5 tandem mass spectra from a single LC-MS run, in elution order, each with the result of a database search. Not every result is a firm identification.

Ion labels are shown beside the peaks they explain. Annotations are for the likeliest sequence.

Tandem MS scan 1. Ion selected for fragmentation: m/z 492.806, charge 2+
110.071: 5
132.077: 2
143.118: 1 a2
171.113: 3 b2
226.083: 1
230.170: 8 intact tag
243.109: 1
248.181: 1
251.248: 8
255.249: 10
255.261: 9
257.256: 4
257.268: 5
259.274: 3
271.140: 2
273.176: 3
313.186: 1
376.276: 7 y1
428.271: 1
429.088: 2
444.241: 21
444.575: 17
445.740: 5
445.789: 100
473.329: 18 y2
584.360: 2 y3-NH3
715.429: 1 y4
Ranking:
#1 IGVNQPK(tmt) (moderate, 75%)
#2 none of these (very low, 25%)

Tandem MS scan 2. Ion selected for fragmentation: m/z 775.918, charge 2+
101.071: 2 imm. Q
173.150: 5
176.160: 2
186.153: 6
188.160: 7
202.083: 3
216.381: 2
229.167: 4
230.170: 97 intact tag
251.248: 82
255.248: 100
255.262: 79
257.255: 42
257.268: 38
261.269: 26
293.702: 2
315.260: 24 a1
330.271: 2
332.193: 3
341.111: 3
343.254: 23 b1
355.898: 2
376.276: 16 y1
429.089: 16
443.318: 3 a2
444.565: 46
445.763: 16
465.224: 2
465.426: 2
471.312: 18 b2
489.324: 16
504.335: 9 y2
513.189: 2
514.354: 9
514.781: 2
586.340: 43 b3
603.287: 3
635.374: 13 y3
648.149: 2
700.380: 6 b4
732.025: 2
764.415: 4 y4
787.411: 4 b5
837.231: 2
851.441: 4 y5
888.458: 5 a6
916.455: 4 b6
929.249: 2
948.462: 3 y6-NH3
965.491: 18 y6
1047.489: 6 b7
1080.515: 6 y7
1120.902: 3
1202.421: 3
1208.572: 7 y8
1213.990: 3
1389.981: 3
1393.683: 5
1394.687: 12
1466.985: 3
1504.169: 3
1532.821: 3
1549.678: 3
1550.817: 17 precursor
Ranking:
#1 (tmt)-LQN(deam)NSEMQK(tmt) (very high, 99%)
Bonds covered: 8 of 8

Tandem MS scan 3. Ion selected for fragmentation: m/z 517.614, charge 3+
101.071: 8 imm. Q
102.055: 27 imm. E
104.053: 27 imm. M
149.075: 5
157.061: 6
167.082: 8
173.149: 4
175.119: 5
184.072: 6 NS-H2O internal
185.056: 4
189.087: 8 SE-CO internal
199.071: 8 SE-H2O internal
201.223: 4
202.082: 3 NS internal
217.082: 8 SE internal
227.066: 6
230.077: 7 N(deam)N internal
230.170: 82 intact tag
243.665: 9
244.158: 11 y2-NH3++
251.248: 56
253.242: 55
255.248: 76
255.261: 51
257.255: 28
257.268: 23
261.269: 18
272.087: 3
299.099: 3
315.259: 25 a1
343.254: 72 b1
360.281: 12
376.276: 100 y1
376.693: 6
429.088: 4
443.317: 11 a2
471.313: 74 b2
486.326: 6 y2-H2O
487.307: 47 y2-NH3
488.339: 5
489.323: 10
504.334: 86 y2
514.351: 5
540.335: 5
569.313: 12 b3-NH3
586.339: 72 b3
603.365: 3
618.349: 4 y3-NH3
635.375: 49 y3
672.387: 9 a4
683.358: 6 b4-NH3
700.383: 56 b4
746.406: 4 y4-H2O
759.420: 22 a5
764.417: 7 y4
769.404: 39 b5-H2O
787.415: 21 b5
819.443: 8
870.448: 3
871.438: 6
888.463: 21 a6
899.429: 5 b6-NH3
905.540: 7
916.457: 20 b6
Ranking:
#1 (tmt)-LQN(deam)NSEMQK(tmt) (very high, 98%)
Bonds covered: 8 of 8

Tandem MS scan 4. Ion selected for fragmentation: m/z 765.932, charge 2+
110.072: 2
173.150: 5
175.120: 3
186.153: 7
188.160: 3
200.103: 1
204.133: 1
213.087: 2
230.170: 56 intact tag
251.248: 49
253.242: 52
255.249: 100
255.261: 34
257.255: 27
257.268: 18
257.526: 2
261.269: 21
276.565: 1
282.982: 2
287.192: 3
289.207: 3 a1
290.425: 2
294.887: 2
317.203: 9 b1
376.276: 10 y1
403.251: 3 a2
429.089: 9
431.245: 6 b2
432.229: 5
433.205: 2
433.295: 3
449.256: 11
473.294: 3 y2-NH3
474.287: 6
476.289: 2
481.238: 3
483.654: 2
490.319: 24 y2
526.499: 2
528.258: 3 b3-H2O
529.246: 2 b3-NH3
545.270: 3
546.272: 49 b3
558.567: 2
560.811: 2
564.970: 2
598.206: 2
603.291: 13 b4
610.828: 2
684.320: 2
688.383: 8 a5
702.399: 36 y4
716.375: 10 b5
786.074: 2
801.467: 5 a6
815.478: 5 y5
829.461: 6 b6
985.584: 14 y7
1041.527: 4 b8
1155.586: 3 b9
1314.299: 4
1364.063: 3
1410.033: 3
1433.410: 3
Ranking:
#1 (tmt)-SNN(deam)GILPDNK(tmt) (high, 95%)
Bonds covered: 8 of 9

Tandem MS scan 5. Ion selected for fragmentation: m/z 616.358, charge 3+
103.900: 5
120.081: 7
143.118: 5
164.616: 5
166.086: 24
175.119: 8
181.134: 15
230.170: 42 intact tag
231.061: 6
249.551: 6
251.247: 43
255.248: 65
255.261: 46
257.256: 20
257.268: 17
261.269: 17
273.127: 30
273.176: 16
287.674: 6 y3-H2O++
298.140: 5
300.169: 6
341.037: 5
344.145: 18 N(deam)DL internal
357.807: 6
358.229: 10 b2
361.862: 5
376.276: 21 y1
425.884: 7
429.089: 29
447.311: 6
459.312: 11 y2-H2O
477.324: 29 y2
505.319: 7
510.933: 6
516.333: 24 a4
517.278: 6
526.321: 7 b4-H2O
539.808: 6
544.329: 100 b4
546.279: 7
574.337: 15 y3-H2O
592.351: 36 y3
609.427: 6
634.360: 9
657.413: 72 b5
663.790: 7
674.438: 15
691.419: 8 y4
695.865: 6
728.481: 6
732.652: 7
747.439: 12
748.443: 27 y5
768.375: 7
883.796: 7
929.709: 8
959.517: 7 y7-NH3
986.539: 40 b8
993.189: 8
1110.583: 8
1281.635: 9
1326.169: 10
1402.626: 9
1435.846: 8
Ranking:
#1 (tmt)-GASVIVN(deam)DLGVDTK(tmt) (high, 90%)
Bonds covered: 9 of 13

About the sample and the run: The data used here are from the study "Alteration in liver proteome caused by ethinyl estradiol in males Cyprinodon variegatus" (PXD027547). Taxon: Cyprinodon variegatus. Conditions of this sample: run type: fraction series; material: liver; sex: male; TMT mix: 5 ethinyl estradiol 100 ng/L pools and 5 solvent control (DMSO) pools; time: 7 days exposure. The enzyme used for digestion was trypsin. MS/MS acquired on LTQ Orbitrap Elite.